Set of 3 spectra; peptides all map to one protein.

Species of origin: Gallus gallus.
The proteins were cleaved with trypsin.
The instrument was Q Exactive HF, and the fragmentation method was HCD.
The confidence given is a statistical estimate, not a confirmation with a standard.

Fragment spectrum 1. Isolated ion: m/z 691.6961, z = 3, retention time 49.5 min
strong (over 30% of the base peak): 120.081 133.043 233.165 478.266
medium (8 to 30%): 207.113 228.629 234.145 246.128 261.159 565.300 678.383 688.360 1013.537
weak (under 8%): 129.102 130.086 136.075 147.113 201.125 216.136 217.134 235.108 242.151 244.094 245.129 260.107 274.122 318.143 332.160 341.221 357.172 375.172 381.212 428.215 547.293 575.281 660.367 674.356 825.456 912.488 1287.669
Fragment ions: y1 +K at 147.113; y2 +S at 234.145; y3 +F at 381.212; y4 +P at 478.266; y5 +S at 565.300; y6 +I at 678.383; y7 +F at 825.456; y8 +S at 912.488; y9 +T at 1013.537; b2 +LF at 261.159; b6 at 575.281; b7 +L at 688.360; y1-H2O at 129.102; y1-NH3 at 130.086; y2-H2O at 216.136; y5-H2O at 547.293; y6-H2O at 660.367; a2 at 233.165; int. IS at 201.125; int. SF-CO at 207.113; int. PF-CO at 217.134; int. SF at 235.108; int. AGL at 242.151; int. DAG at 244.094; int. PF at 245.129; int. C[Carbamidomethyl]I-CO at 246.128; int. VC[Carbamidomethyl] at 260.107; int. C[Carbamidomethyl]I at 274.122; int. SPF at 332.160; int. AGLV at 341.221; int. C[Carbamidomethyl]IT at 375.172; immonium F at 120.081; immonium C(cam) at 133.043
Rank 1: LFADAGLVC[Carbamidomethyl]ITSFISPFSK [99%]

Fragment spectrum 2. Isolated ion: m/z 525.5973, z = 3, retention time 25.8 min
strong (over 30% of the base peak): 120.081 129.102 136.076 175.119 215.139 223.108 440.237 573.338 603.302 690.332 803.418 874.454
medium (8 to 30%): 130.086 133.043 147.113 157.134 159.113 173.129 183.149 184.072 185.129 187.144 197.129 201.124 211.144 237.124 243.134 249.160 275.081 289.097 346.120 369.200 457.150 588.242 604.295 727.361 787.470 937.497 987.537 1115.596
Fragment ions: y1 +R at 175.119; y3 +GH at 369.200; y4 +A at 440.237; y5 +Y at 603.302; y6 +S at 690.332; y7 +L at 803.418; y8 +A at 874.454; y9 +L at 987.537; y11 +GA at 1115.596; b2 +LE at 243.134; b6 at 588.242; a2 at 215.139; int. AL-CO at 157.134; int. LS-CO at 173.129; int. AL at 185.129; int. LS at 201.124; int. GC[Carbamidomethyl]G at 275.081; int. C[Carbamidomethyl]GA at 289.097; int. GC[Carbamidomethyl]GA at 346.120; immonium C(cam) at 133.043; immonium Y at 136.076
Rank 1: LEGC[Carbamidomethyl]GALALSYAGHR [99%]

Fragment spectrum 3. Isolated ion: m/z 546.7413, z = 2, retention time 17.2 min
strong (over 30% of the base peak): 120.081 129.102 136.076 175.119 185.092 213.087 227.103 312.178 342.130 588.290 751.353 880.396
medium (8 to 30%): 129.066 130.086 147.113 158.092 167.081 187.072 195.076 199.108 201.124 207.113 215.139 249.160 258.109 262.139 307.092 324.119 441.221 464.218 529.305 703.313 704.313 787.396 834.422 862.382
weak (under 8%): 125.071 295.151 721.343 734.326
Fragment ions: y1 +R at 175.119; y2 +H at 312.178; y3 +E at 441.221; y4 +F at 588.290; y5 +Y at 751.353; y6 +E at 880.396; b2 +DP at 213.087; b3 +E at 342.130; y1-NH3 at 158.092; y2-NH3 at 295.151; y5-NH3 at 734.326; y6-H2O at 862.382; b2-H2O at 195.076; b3-H2O at 324.119; a2 at 185.092; int. PE-CO at 199.108; int. PE at 227.103; immonium F at 120.081; immonium Y at 136.076
Rank 1: DPEYFEHR [99%]

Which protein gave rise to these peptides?
3'-phosphoadenosine 5'-phosphosulfate synthase 2 (PAPSS2, A0A8V0ZJE4).

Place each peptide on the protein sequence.
LFADAGLVCITSFISPFSK (184-202), LEGCGALALSYAGHR (392-406), DPEYFEHR (412-419).

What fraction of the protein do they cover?
The coverage comes to 42 of 697 residues, or 6%.